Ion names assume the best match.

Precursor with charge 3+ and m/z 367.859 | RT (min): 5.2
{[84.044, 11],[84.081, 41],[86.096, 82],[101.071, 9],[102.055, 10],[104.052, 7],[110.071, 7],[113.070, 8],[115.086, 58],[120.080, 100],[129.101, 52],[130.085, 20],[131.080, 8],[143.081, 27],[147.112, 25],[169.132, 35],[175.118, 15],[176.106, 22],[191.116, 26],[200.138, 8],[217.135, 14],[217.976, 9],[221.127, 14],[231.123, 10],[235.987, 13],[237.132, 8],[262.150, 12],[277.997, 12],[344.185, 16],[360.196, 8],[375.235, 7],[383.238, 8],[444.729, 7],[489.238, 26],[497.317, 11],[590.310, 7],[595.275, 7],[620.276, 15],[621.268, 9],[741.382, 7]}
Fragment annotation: 147.11 is y(1), 383.24 is y(3), 741.38 is y(6), 444.73 is y(7)^2+, 143.08 is b(2), 129.10 is y(1)-H2O, 130.09 is y(1)-NH3, 115.09 is a(2), 84.08 is K-NH3 immonium, 110.07 is H immonium, 120.08 is F immonium
Candidates:
1. AAAFDDKHVK, probability 99%
Modified residues: none; Formula: C49H76N14O15; Source protein: Uncharacterized protein (NITMOv2_0568, A0A0K2G824); Residues the ladder does not order: D5-K7, H8-V9

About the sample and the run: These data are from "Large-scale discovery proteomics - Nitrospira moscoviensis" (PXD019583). In terms of species, the sample is from Nitrospira moscoviensis. Digestion was done with trypsin. What were the spectra measured on? Q Exactive.